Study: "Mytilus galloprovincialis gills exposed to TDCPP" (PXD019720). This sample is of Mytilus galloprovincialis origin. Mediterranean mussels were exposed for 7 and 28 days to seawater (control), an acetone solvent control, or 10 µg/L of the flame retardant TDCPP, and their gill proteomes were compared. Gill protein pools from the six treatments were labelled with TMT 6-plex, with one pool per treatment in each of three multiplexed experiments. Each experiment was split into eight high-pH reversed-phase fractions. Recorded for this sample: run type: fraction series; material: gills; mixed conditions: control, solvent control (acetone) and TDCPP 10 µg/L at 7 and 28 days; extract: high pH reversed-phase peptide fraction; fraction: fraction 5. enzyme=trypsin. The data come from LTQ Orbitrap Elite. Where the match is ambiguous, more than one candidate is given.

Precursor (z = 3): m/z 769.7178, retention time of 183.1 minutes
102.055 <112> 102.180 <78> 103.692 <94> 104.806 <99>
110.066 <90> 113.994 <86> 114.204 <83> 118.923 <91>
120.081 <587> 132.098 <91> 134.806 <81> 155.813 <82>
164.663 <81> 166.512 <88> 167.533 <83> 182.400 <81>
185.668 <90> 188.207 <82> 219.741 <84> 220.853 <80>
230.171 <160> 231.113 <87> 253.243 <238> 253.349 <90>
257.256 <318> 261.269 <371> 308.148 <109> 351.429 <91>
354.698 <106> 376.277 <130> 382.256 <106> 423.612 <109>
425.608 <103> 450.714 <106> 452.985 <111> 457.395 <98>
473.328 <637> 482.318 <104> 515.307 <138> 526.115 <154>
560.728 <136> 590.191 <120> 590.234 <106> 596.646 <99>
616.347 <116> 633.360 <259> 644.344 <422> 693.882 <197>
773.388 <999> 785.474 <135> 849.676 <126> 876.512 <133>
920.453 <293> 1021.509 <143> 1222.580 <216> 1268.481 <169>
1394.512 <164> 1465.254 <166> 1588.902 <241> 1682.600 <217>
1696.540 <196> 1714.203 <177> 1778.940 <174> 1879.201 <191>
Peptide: [+229.1629]-GDIEEFTSNFSFAC[+57.0215]PK[+229.1629] (very strong)
Modified residues: a TMT 6/10/11-plex tag on the N-terminus, carbamidomethylation on C14 and a TMT 6/10/11-plex tag on K16 | Calculated monoisotopic mass: 2306.1295 Da | Explained intensity: 39% | Backbone bonds with an ion: 9 of 15 | Neutral mass: 2306.132 Da | Order not shown by the fragments: G1-I3, S8-N9, F10-A13
Annotation: 102.055 -> imm(E), 120.081 -> imm(F), 230.171 -> whole tag, 376.277 -> y1, 473.328 -> y2, 515.307 -> b3, 616.347 -> a4, 633.360 -> y3, 644.344 -> b4, 773.388 -> b5, 920.453 -> b6, 1021.509 -> b7, 1222.580 -> b9